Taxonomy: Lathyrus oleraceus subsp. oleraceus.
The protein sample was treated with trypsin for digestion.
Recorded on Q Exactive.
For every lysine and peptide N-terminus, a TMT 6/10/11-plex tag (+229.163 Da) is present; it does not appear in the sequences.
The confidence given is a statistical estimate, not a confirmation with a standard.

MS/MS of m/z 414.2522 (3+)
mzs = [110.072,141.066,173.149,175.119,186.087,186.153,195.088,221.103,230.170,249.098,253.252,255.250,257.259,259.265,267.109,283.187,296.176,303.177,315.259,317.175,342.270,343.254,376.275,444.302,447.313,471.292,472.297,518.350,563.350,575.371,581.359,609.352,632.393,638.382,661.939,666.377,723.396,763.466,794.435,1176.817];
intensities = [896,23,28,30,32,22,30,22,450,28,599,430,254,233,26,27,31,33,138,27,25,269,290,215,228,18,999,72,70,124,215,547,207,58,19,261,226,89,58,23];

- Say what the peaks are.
  y1 376.275, y2 447.313, y3 518.350, y4 575.371, y5 632.393, b1 343.254, b2 472.297, b3 609.352, b4 666.377, b5 723.396, b6 794.435, b3-H2O²⁺ 296.176, a1 315.259, a2 444.302, a3 581.359, a4 638.382, internal GGA 186.087, internal HG 195.088, internal EH-H2O 249.098, internal EH 267.109, immonium H 110.072, whole tag 230.170

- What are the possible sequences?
  IEHGGAAK (confidence 0.99)

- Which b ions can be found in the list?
  b1, b2, b3, b4, b5 and b6.

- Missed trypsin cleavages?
  It has none.

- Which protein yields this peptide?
  Polyadenylate-binding protein (KIW84_051447, A0A9D4WMI5, Pisum sativum), residues 555 to 562.

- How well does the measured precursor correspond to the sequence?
  The mass error is +0.5 ppm, as the calculated m/z is 414.2520.